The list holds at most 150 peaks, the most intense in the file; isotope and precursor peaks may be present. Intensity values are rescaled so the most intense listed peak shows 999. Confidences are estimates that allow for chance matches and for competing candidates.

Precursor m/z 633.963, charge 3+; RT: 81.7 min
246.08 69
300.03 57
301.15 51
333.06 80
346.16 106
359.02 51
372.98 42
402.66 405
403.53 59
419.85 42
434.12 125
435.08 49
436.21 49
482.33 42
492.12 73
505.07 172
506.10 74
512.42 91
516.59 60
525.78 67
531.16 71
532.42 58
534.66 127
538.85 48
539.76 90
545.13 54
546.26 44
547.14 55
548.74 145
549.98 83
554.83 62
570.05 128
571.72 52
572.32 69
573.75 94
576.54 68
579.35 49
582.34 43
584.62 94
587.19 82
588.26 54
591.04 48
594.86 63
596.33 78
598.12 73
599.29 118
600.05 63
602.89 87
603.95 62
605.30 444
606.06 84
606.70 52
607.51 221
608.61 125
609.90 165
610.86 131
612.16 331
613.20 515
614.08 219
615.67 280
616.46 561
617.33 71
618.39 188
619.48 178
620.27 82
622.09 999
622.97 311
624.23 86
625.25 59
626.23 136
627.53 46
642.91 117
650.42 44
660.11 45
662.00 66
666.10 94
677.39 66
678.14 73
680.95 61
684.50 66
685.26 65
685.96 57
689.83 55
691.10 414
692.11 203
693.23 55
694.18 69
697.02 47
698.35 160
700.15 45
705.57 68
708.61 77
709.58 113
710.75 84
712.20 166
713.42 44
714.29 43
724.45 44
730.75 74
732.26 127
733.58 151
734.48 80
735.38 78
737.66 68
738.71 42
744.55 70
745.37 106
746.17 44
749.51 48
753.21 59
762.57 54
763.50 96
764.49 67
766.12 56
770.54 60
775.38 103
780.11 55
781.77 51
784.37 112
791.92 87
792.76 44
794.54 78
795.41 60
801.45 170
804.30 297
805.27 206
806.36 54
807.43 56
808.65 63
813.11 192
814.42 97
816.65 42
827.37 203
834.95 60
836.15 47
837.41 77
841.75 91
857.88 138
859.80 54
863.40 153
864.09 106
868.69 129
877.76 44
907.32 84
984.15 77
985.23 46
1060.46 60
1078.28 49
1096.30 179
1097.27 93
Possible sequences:
* SSTTN[Deamidated]GFDDGIIWATWK	0.45
* none of these	0.55
Matched peaks: 333.06: y_2, 434.12: y_3, 505.07: y_4, 691.10: y_5, 346.16: y_5(2+), 804.30: y_6, 402.66: y_6(2+), 602.89: y_10(2+), 813.11: y_14(2+), 863.40: y_15(2+), 1096.30: b_11, 548.74: b_11(2+), 605.30: b_12(2+), 698.35: b_13(2+), 784.37: b_15(2+), 539.76: b_11-H2O(2+), 775.38: b_15-H2O(2+), 435.08: y_3 13C, 506.10: y_4 13C, 692.11: y_5 13C, 1097.27: b_11 13C

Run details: Proteolysis: trypsin. Fragmentation = CID. Low-resolution MS/MS; allow 0.5 m/z on fragment masses.